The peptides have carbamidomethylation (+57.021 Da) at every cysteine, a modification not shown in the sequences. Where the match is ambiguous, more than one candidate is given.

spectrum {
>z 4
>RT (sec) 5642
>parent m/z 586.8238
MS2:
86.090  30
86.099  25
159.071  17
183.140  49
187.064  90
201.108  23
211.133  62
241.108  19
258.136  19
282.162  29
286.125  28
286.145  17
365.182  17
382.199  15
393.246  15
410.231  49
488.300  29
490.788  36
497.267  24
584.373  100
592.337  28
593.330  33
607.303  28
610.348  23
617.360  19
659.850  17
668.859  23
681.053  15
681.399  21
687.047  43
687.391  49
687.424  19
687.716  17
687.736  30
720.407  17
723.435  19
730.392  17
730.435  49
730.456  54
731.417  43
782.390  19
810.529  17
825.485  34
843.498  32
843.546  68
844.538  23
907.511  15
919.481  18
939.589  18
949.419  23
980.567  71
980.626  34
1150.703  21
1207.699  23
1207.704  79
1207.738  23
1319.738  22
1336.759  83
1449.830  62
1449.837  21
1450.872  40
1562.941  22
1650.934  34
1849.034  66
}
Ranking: unknown

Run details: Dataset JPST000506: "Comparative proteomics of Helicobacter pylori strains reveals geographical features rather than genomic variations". Sample details: organism: Helicobacter pylori. The peptides result from digestion with trypsin.